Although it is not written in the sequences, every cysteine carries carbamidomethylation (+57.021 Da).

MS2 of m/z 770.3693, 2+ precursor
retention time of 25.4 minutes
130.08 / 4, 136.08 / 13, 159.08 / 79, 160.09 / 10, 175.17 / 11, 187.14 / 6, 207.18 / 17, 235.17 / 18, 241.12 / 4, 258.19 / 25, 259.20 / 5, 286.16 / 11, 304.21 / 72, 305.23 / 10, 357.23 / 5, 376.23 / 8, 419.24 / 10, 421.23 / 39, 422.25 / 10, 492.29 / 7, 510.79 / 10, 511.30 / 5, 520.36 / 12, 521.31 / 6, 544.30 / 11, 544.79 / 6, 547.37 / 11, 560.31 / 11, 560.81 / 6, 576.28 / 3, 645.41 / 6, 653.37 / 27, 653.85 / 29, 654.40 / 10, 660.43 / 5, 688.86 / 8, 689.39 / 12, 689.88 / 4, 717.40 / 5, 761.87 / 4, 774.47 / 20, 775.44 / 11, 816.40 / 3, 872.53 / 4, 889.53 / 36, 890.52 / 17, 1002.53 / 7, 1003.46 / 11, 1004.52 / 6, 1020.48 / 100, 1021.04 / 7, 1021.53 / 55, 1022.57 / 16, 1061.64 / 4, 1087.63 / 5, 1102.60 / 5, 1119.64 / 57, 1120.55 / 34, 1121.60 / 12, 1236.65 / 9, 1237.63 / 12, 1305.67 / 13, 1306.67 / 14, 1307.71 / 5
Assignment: YAWVMDNIKDER
Conf.: 99%
Formula: C68H102N18O21S | Theoretical neutral mass: 1538.7188 Da | Precursor error: +3.4 ppm | Explained intensity: 69% | Backbone bonds with an ion: 11 of 11 | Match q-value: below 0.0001 | Protein: Elongation factor 1-alpha (tuf, A9A3J8) | Residues: 56-67 | Protein's organism: Nitrosopumilus maritimus | Neutral mass: 1538.724 Da
Peak labels:
130.08 / 4 n/a, 136.08 / 13 n/a, 159.08 / 79 immonium W, 160.09 / 10 n/a, 175.17 / 11 y(1), 187.14 / 6 n/a, 207.18 / 17 a(2), 235.17 / 18 b(2), 241.12 / 4 n/a, 258.19 / 25 n/a, 259.20 / 5 n/a, 286.16 / 11 y(2)-H2O, 304.21 / 72 y(2), 305.23 / 10 n/a, 357.23 / 5 n/a, 376.23 / 8 n/a, 419.24 / 10 y(3), 421.23 / 39 b(3), 422.25 / 10 b(3) isotope, 492.29 / 7 a(4), 510.79 / 10 y(8)++, 511.30 / 5 n/a, 520.36 / 12 b(4), 521.31 / 6 b(4) isotope, 544.30 / 11 n/a, 544.79 / 6 n/a, 547.37 / 11 y(4), 560.31 / 11 y(9)++, 560.81 / 6 n/a, 576.28 / 3 n/a, 645.41 / 6 n/a, 653.37 / 27 y(10)++, 653.85 / 29 n/a, 654.40 / 10 n/a, 660.43 / 5 y(5), 688.86 / 8 y(11)++, 689.39 / 12 n/a, 689.88 / 4 n/a, 717.40 / 5 n/a, 761.87 / 4 n/a, 774.47 / 20 y(6), 775.44 / 11 y(6) isotope, 816.40 / 3 n/a, 872.53 / 4 y(7)-NH3, 889.53 / 36 y(7), 890.52 / 17 y(7) isotope, 1002.53 / 7 y(8)-H2O, 1003.46 / 11 y(8)-NH3, 1004.52 / 6 y(8)-NH3 isotope, 1020.48 / 100 y(8), 1021.04 / 7 n/a, 1021.53 / 55 n/a, 1022.57 / 16 n/a, 1061.64 / 4 n/a, 1087.63 / 5 n/a, 1102.60 / 5 y(9)-NH3, 1119.64 / 57 y(9), 1120.55 / 34 y(9) isotope, 1121.60 / 12 b(9), 1236.65 / 9 b(10), 1237.63 / 12 n/a, 1305.67 / 13 y(10), 1306.67 / 14 n/a, 1307.71 / 5 n/a

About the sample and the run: The sample was prepared from Nitrosopumilus maritimus SCM1. Sample conditions: strain: SCM1; material: whole cells; medium: trace metal clean medium with 1 mM ammonia. Digested with trypsin. These spectra were measured on Orbitrap Fusion. The fragment scans are low resolution (about ±0.5 m/z).